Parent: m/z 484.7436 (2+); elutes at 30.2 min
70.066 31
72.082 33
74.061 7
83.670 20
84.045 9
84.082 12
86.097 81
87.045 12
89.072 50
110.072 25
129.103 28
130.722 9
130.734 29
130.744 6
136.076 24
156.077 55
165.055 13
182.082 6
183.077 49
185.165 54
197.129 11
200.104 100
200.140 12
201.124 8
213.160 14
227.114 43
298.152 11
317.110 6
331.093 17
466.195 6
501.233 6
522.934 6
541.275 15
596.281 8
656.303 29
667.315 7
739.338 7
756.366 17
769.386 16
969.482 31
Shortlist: {"AQIDSNIAH": "confident, 99%"}
Modified residues: none
Error: +0.3 ppm
Bonds covered: 5 of 8
Source protein: Trafficking protein particle complex subunit 10 (TRAPPC10, P48553)
Order not shown by the fragments: A1-Q2, S5-I7
Assignments: {"imm Q-NH3": 84.045, "imm L/I": 86.097, "imm H": 110.072, "y1+": 156.077, "b2-NH3+": 183.077, "b2+": 200.104, "y2+": 227.114, "int DSN": 317.110, "y5+": 541.275, "y6+": 656.303, "y7+": 769.386}

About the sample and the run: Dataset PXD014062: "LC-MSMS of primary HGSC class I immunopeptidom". organism=Homo sapiens. Conditions of this sample: material: ovarian tumor tissue; clinical group: high-grade serous ovarian carcinoma; extract: MHC class I immunoprecipitated peptides (W6/32). Enzyme: none (no digestion step). Spectrometer: Q Exactive HF.